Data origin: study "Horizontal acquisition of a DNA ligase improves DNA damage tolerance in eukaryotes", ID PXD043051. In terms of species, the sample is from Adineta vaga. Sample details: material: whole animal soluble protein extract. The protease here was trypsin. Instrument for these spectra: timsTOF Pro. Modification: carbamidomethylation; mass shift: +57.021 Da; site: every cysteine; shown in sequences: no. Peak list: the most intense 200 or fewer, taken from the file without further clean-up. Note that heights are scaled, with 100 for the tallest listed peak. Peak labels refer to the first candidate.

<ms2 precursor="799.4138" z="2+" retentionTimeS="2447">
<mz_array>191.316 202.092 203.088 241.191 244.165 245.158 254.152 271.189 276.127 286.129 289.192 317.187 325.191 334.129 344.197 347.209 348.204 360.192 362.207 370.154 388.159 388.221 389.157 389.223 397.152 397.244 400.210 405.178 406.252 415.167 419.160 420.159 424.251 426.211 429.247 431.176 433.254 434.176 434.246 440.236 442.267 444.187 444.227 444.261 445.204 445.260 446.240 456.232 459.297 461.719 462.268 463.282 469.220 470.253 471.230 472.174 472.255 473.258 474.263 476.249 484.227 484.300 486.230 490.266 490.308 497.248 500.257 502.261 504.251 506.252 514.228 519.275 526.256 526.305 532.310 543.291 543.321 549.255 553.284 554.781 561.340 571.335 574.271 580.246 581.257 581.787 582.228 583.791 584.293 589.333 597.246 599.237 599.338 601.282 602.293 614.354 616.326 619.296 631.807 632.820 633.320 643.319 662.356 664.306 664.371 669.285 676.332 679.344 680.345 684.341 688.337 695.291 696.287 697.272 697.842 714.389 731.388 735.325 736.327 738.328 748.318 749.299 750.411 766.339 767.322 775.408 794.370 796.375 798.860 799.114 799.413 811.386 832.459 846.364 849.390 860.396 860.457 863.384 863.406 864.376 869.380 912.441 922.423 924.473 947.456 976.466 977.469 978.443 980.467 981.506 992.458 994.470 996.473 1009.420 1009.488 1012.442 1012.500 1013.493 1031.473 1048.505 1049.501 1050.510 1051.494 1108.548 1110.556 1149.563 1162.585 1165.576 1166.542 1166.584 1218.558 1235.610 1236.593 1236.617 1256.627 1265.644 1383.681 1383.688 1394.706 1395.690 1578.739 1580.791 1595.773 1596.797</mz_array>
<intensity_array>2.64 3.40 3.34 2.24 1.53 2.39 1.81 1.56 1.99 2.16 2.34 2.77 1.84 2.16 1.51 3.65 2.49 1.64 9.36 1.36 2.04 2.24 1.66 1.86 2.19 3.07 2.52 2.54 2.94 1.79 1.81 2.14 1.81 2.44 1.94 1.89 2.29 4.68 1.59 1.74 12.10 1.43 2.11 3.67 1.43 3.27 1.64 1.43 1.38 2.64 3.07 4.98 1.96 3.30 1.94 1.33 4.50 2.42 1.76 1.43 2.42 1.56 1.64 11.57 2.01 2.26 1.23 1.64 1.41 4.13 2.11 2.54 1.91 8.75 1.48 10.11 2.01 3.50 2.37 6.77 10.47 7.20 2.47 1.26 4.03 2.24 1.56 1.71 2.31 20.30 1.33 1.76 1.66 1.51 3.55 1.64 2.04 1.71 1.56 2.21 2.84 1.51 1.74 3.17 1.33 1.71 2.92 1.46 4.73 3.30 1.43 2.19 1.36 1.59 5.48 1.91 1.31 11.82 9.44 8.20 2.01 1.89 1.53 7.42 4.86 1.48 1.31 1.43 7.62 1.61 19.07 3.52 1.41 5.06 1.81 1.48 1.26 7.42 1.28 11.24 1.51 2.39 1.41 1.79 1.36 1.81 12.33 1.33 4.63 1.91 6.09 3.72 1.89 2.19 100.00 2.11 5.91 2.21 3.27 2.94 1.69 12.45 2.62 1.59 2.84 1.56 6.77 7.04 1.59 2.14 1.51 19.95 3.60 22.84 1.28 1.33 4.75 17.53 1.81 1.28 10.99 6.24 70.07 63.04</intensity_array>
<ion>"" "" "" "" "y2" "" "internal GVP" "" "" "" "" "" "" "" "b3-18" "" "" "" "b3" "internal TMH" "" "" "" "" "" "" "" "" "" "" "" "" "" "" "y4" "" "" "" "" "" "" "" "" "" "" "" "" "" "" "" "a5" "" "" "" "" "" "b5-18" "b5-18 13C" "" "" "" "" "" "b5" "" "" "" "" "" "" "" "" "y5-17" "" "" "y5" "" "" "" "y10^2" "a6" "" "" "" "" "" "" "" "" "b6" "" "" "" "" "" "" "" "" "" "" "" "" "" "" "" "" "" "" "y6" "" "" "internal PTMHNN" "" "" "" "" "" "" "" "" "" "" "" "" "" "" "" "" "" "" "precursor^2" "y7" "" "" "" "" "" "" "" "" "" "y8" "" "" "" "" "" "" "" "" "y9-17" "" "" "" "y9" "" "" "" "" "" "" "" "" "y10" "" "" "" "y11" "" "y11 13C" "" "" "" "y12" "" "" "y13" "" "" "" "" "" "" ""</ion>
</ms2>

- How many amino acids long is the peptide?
  15 residues.

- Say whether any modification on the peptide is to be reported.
  No, nothing to report.

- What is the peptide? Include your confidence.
  TLFAGVPTMHNNAPK 99%

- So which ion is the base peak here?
  mz=1009.488; ion=y9; description=the last 9 residues (PTMHNNAPK), charge 1+

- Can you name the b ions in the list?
  b3, b5 and b6.